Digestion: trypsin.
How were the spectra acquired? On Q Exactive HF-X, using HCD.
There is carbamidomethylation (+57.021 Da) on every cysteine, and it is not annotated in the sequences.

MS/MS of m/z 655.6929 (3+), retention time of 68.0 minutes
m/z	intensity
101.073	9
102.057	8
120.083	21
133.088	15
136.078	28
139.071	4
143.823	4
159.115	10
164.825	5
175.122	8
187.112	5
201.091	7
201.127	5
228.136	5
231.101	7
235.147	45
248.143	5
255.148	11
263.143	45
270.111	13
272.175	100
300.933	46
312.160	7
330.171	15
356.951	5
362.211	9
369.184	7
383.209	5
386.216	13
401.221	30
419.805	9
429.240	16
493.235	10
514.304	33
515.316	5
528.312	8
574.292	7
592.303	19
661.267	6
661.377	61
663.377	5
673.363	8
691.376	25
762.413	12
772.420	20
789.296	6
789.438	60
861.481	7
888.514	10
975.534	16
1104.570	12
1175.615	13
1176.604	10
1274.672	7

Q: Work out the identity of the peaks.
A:
175.122 y1
272.175 y2
401.221 y3
514.304 y4
661.377 y5
789.438 y6
888.514 y7
975.534 y8
1104.570 y9
1175.615 y10
1274.672 y11
263.143 b2
362.211 b3
592.303 b5
691.376 b6
861.481 b8
1176.604 b11
255.148 y2-NH3
383.209 y3-H2O
386.216 y6-H2O^2
574.292 b5-H2O
673.363 b6-H2O
772.420 b7-H2O
235.147 a2
663.377 a6
159.115 int. SV-CO
187.112 int. SV
201.091 int. AE
201.127 int. VT
228.136 int. VQ
231.101 int. TE
312.160 int. VTE-H2O
330.171 int. VTE
429.240 int. VTEV
493.235 int. YVTE
101.073 imm(Q)
102.057 imm(E)
120.083 imm(F)
136.078 imm(Y)

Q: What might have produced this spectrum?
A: {"VYVTEVVAESVQFLEPR": 0.99}